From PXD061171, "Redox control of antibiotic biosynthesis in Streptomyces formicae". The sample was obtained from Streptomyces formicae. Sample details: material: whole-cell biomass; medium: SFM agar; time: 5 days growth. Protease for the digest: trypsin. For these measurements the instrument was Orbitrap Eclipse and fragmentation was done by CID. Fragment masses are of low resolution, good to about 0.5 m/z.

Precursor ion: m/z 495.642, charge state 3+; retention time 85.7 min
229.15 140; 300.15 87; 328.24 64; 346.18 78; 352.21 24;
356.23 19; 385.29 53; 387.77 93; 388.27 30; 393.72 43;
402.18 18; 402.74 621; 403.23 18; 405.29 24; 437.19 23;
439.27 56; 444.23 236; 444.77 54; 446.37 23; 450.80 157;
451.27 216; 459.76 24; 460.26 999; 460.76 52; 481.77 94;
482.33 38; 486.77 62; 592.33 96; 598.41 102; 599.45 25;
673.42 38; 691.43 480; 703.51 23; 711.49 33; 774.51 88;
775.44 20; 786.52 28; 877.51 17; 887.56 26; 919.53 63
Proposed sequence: (+304.21)-LADVALVNPIR
Posterior probability: 90%
Formula: C61[13C]7H118N16[15N]2O18; Monoisotopic mass: 1483.9047 Da; Matched intensity: 18%; Bonds covered: 4 of 10; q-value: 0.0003; Neutral mass: 1483.904 Da; Residues the ladder does not order: L1-V4, V7-N8, P9-R11
Fragment ions:
229.15 140 ?; 300.15 87 y5++; 328.24 64 ?; 346.18 78 ?; 352.21 24 ?;
356.23 19 ?; 385.29 53 y3+; 387.77 93 b5++; 388.27 30 ?; 393.72 43 ?;
402.18 18 ?; 402.74 621 ?; 403.23 18 ?; 405.29 24 ?; 437.19 23 ?;
439.27 56 ?; 444.23 236 b6++; 444.77 54 ?; 446.37 23 ?; 450.80 157 ?;
451.27 216 ?; 459.76 24 ?; 460.26 999 ?; 460.76 52 ?; 481.77 94 ?;
482.33 38 y4-NH3+; 486.77 62 ?; 592.33 96 ?; 598.41 102 y5+; 599.45 25 ?;
673.42 38 ?; 691.43 480 ?; 703.51 23 b4+; 711.49 33 y6+; 774.51 88 b5+;
775.44 20 b5+ 13C; 786.52 28 ?; 877.51 17 ?; 887.56 26 b6+; 919.53 63 ?